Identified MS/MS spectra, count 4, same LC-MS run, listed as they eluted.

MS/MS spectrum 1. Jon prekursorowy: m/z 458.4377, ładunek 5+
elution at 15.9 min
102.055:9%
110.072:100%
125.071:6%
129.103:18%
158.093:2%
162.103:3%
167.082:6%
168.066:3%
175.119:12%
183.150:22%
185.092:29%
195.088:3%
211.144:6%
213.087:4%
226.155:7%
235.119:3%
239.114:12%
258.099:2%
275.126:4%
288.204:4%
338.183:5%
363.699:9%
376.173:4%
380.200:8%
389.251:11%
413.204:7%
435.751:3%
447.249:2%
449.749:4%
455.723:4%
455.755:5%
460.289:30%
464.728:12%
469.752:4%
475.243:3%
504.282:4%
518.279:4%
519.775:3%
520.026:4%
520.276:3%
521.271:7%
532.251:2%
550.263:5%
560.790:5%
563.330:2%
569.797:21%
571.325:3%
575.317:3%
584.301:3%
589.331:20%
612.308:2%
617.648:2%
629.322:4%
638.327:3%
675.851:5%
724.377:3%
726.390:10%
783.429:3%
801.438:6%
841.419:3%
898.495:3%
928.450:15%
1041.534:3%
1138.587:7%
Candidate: DPPKTHVTHHPISDHEATLR
Posterior probability: 99%
Error: +2.8 ppm | Cleavages seen: 13 of 19 | Protein: HLA class I histocompatibility antigen, B alpha chain (HLA-B, P01889) | Protein positions: 207-226 | Taxon: Homo sapiens | Observed mass: 2287.152 Da
Labelled peaks:
175.12  y1
288.20  y2
389.25  y3
460.29  y4
589.33  y5
726.39  y6
363.70  y6++
841.42  y7
928.45  y8
464.73  y8++
1041.53  y9
521.27  y9++
1138.59  y10
569.80  y10++
380.20  y10+++
638.33  y11++
617.65  y16+++
213.09  b2
724.38  b13++
158.09  y1-NH3
571.33  y5-H2O
455.72  y8-H2O++
560.79  y10-H2O++
629.32  y11-H2O++
185.09  a2
183.15  int PI-CO
211.14  int PI
226.16  int PK
235.12  int HP
239.11  int TH
275.13  int HH
338.18  int THV
376.17  int THH
413.20  int PISD
475.24  int HVTH
550.26  int PISDH
563.33  int PKTHV
102.06  imm E
110.07  imm H

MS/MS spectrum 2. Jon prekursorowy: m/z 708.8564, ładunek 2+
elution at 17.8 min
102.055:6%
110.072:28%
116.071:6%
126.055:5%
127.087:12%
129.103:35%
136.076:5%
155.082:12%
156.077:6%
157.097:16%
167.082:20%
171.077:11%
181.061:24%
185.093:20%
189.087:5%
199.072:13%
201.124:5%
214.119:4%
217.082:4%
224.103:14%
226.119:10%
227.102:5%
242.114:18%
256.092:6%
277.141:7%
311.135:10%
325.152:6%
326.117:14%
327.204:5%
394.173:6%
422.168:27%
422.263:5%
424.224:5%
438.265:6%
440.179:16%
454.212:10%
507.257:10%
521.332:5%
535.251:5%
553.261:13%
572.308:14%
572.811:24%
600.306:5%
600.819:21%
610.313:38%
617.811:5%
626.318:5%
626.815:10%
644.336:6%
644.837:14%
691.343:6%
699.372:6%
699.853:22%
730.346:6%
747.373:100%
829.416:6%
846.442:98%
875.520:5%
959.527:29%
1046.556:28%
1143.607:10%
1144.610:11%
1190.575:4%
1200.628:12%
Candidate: ESGPSIVHRKC[Carbamidomethyl]F
Posterior probability: 99%
Error: +0.2 ppm | Cleavages seen: 11 of 11 | Observed mass: 1415.698 Da
Labelled peaks:
326.12  y2
454.21  y3
610.31  y4
747.37  y5
846.44  y6
959.53  y7
1046.56  y8
1143.61  y9
572.31  y9++
1200.63  y10
600.82  y10++
644.34  y11++
217.08  b2
626.32  b11++
730.35  y5-NH3
829.42  y6-NH3
199.07  b2-H2O
256.09  b3-H2O
440.18  b5-H2O
553.26  b6-H2O
102.06  a1
189.09  a2
699.85  parent-H2O++
127.09  int GP-CO
155.08  int GP
157.10  int PS-CO
167.08  int PS-H2O
185.09  int PS
201.12  int SI
224.10  int SGP-H2O
242.11  int SGP
422.26  int HRK
521.33  int VHRK
110.07  imm H
1144.61  y9 13C

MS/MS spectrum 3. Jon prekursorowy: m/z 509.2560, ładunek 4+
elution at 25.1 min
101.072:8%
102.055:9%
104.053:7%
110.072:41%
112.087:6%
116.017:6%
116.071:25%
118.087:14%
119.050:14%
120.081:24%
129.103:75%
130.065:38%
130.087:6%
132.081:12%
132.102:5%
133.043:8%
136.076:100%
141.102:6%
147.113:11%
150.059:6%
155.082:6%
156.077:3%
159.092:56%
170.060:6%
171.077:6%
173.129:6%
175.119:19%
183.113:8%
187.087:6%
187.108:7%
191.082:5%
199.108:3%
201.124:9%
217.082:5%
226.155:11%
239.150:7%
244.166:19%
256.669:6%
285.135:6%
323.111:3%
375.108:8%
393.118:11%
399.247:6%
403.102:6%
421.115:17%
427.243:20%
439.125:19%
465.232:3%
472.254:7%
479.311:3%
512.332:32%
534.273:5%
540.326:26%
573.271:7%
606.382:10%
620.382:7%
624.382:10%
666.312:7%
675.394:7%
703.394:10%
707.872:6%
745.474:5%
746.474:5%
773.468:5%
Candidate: VRGNLYWTDWNRDNPK
Posterior probability: 90%
Error: +4.0 ppm | Cleavages seen: 7 of 15 | Protein: Nidogen-1 (NID1, P14543) | Protein positions: 1074-1089 | Taxon: Homo sapiens | Observed mass: 2032.995 Da
Labelled peaks:
147.11  y1
244.17  y2
465.23  y7++
573.27  y9++
666.31  y10++
427.24  b4
540.33  b5
703.39  b6
129.10  y1-H2O
130.09  y1-NH3
226.16  y2-H2O
239.15  b2-NH3
399.25  a4
512.33  a5
675.39  a6
112.09  imm R-NH3
136.08  imm Y
159.09  imm W

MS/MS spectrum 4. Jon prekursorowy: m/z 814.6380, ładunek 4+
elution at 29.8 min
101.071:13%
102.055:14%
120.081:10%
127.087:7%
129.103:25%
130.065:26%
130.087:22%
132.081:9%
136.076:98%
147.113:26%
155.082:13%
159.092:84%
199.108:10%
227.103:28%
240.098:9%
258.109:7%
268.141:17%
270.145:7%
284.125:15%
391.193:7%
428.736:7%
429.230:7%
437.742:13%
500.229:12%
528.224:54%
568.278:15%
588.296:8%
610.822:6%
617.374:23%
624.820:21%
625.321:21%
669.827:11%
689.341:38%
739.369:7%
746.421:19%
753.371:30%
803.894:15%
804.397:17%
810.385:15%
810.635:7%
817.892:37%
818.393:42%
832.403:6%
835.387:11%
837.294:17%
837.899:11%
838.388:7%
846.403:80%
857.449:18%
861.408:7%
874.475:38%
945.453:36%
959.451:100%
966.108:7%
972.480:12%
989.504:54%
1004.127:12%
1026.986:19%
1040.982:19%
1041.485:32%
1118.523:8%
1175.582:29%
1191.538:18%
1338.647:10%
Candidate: [Gln->pyro-Glu]-QRMEPRAPWIEQEGPEYWDQETRNVK
Posterior probability: 99%
Error: +0.8 ppm | Cleavages seen: 18 of 25 | Protein: HLA class I histocompatibility antigen, A alpha chain (HLA-A, P04439) | Protein positions: 67-92 | Taxon: Homo sapiens | Observed mass: 3254.523 Da
Labelled peaks:
147.11  y1
617.37  y5
746.42  y6
874.48  y7
437.74  y7++
989.50  y8
1175.58  y9
588.30  y9++
1338.65  y10
669.83  y10++
268.14  b2
528.22  b4
391.19  b6++
568.28  b9++
624.82  b10++
689.34  b11++
753.37  b12++
817.89  b13++
846.40  b14++
959.45  b16++
1040.98  b17++
1191.54  b19++
966.11  b23+++
1004.13  b24+++
129.10  y1-H2O
130.09  y1-NH3
857.45  y7-NH3
428.74  y7-H2O++
429.23  y7-NH3++
972.48  y8-NH3
835.39  b7-NH3
1118.52  b9-NH3
500.23  a4
810.39  parent-NH3++++
127.09  int GP-CO
155.08  int GP
199.11  int EP-CO
227.10  int EP
240.10  int EQ-H2O
258.11  int EQ
284.13  int EGP
101.07  imm Q
102.06  imm E
136.08  imm Y
159.09  imm W
625.32  b10++ 13C
810.64  parent-NH3++++ 13C
818.39  b13++ 13C
1041.49  b17++ 13C

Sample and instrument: Source species: Homo sapiens. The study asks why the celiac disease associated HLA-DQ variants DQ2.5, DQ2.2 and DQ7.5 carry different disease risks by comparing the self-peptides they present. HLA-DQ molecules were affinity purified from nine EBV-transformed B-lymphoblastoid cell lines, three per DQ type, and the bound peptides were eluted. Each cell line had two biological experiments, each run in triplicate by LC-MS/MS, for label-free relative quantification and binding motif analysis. HLA-DQ was affinity purified with anti-DQ antibody SPV-L3, and peptides were acid eluted and desalted on C18 tips. Analysis used nano-LC on a PepMap C18 15 cm column with a 45 min gradient, Q Exactive data-dependent MS/MS, and MaxQuant label-free quantification. Recorded for this sample: strain: EBV-transformed B-lymphoblastoid cell line; material: cells; medium: RPMI with 10% fetal calf serum; extract: HLA-DQ bound peptides, anti-DQ affinity purification and acid elution; method: nano-LC C18, Q Exactive data-dependent acquisition, positive mode. Fragmentation type: HCD.